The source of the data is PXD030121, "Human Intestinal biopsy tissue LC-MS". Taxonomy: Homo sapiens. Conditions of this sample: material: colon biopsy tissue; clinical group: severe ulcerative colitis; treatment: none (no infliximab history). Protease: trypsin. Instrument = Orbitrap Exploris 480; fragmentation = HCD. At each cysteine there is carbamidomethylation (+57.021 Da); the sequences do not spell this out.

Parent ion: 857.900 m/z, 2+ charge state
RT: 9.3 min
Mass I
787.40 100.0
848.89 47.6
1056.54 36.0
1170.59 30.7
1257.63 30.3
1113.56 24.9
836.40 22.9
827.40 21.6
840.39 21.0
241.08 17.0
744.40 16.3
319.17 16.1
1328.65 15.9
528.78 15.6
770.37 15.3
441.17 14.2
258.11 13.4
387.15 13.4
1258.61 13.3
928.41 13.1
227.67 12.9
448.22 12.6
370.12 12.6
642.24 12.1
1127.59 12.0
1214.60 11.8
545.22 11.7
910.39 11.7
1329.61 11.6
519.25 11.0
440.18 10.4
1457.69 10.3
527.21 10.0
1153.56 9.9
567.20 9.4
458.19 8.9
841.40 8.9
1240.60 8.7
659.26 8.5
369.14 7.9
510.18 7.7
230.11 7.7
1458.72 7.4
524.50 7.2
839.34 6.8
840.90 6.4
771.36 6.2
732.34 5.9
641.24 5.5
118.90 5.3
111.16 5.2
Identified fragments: 319.17 -> y3; 448.22 -> y4; 519.25 -> y5; 787.40 -> y7; 1056.54 -> y10; 528.78 -> y10++; 1113.56 -> y11; 1170.59 -> y12; 1257.63 -> y13; 1328.65 -> y14; 1457.69 -> y15; 258.11 -> b2; 387.15 -> b3; 458.19 -> b4; 545.22 -> b5; 659.26 -> b7; 928.41 -> b10; 770.37 -> y7-NH3; 1153.56 -> y12-NH3; 1240.60 -> y13-NH3; 241.08 -> b2-NH3; 369.14 -> b3-H2O; 370.12 -> b3-NH3; 440.18 -> b4-H2O; 441.17 -> b4-NH3; 527.21 -> b5-H2O; 641.24 -> b7-H2O; 642.24 -> b7-NH3; 839.34 -> b9-H2O; 910.39 -> b10-H2O; 230.11 -> a2; 848.89 -> prec-H2O++
Possible peptides:
  QEEASGGPTAPK(+43.01)AESGR - 0.90
Mods: carbamylation on K12 | Share of listed intensity explained: 73% | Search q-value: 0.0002 | From protein: Vasodilator-stimulated phosphoprotein (VASP, P50552) | Residues: 241-257 | Organism: Homo sapiens | Precursor neutral mass: 1713.785 Da | Order not fixed by the main ion series: Q1-E2, P8-A10, P11-K12, S15-R17